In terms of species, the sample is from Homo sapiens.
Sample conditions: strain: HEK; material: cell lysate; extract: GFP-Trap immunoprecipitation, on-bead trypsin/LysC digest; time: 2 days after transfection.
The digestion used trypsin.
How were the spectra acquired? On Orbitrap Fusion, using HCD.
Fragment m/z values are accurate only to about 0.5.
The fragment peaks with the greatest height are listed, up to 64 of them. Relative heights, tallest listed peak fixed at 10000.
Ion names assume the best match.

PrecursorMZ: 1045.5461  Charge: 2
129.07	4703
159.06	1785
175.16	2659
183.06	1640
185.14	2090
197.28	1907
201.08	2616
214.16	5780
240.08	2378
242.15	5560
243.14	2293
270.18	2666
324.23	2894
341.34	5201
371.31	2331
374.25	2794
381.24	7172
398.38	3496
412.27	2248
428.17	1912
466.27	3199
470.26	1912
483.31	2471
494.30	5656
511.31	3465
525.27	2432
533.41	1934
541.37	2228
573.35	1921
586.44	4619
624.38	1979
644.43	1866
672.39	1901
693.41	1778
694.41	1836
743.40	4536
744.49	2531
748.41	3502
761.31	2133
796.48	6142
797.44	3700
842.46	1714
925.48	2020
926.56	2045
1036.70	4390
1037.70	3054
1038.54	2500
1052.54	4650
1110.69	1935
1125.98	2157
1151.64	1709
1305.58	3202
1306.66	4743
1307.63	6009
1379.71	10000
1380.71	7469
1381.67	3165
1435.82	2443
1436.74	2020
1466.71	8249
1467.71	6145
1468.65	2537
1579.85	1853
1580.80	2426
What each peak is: y4 (533.41); y6 +EV (761.31); y8 +YQ (1052.54); y9 +V (1151.64); y11 +PM (1379.71); y12 +S (1466.71); y13 +L (1579.85); b2 +QL (242.15); b3 +V (341.34); b4 +G (398.38); b5 +L (511.31); b6 +L (624.38); y1-H2O (129.07); y6-H2O (743.40); b3-NH3 (324.23); b4-NH3 (381.24); b5-NH3 (494.30); b7-H2O (693.41); b7-NH3 (694.41); a2 (214.16); a5 (483.31); prec-H2O²⁺ (1036.70); y6-H2O iso1 (744.49); y11 iso1 (1380.71); y12 iso1 (1467.71)
Assignment: QLVGLLSPMVYQEVEEQK
Chance of being right: 98%
Modifications: none
Theoretical neutral mass: 2089.0765 Da
Mass error: +0.5 ppm
Backbone bonds with an ion: 10 of 17
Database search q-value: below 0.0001
Protein: IQ calmodulin-binding motif-containing protein 1 (IQCB1, Q15051)
Location: 276-293
Species: Homo sapiens
Observed mass: 2089.078 Da